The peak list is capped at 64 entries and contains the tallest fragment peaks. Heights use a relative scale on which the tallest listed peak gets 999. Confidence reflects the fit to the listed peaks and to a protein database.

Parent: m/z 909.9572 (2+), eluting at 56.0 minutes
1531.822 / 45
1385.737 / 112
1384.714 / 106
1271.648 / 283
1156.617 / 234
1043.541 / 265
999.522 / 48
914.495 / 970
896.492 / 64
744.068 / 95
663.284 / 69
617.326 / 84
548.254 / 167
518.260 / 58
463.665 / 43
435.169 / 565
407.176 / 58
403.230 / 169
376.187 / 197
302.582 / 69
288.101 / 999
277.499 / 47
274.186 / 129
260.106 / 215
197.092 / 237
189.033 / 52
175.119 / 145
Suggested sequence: (fo)-C(cam)VFLDLEPTVVDEVR 0.90
Mods: formylation on the N-terminus and carbamidomethylation on C1
Elemental formula: C80H127N19O27S
Monoisotopic mass: 1817.8870 Da
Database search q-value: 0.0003
Species: Toxoplasma gondii
Marked peaks:
1531.822 / 45 [unassigned]
1385.737 / 112 [unassigned]
1384.714 / 106 [y12]
1271.648 / 283 [y11]
1156.617 / 234 [y10]
1043.541 / 265 [y9]
999.522 / 48 [unassigned]
914.495 / 970 [y8]
896.492 / 64 [y8-H2O]
744.068 / 95 [unassigned]
663.284 / 69 [b5]
617.326 / 84 [y5]
548.254 / 167 [b4]
518.260 / 58 [y4]
463.665 / 43 [unassigned]
435.169 / 565 [b3]
407.176 / 58 [a3]
403.230 / 169 [y3]
376.187 / 197 [int FLD]
302.582 / 69 [unassigned]
288.101 / 999 [b2]
277.499 / 47 [unassigned]
274.186 / 129 [y2]
260.106 / 215 [a2]
197.092 / 237 [unassigned]
189.033 / 52 [b1]
175.119 / 145 [y1]

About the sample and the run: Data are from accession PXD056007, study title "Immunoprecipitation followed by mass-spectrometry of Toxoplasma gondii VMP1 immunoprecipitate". The sample was taken from Toxoplasma gondii RH. Sample conditions: strain: RH TIR1; material: tachyzoites grown in human foreskin fibroblasts; genotype: VMP1 auxin-inducible degron, HA-tagged; treatment: no auxin (IAA); time: 48 h post-infection; extract: anti-HA immunoprecipitate. Proteins were cut into peptides with trypsin. Mass spectrometer: Q Exactive HF. Fragmentation method: HCD.